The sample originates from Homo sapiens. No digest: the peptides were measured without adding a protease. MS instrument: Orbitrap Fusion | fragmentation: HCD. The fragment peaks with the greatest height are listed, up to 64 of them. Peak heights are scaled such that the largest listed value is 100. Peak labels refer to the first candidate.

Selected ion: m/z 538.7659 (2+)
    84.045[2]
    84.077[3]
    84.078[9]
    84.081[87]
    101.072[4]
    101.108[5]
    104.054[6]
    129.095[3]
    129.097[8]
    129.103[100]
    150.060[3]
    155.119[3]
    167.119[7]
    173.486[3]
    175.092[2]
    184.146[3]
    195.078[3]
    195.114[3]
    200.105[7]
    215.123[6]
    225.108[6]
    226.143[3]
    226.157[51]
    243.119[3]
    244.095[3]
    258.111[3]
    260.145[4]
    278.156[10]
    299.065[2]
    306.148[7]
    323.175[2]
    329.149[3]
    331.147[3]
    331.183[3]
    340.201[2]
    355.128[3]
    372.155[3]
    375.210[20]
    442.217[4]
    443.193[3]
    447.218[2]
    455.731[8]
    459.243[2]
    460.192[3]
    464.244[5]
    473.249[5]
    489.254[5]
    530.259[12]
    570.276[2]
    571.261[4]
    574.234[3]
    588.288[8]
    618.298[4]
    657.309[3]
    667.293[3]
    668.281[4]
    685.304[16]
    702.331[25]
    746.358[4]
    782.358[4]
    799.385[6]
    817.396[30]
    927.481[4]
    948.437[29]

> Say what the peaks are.
150.060: y1 | 278.156: y2 | 375.210: y3 | 489.254: y4 | 618.298: y5 | 746.358: y6 | 817.396: y7 | 948.437: y8 | 260.145: b2 | 331.183: b3 | 459.243: b4 | 588.288: b5 | 702.331: b6 | 799.385: b7 | 927.481: b8 | 464.244: b8++ | 243.119: b2-NH3 | 442.217: b4-NH3 | 570.276: b5-H2O | 571.261: b5-NH3 | 685.304: b6-NH3 | 782.358: b7-NH3 | 455.731: b8-NH3++ | 101.108: a1 | 530.259: prec-NH3++ | 329.149: int(AQE) | 331.147: int(MAQ) | 340.201: int(NPK) | 372.155: int(QEN) | 443.193: int(AQEN) | 460.192: int(MAQE) | 84.045: imm E-H2O | 84.081: imm K-NH3 | 101.072: imm Q | 104.054: imm M

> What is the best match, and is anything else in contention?
KMAQENPKM
Certainty: 99%
Alternatives: n/a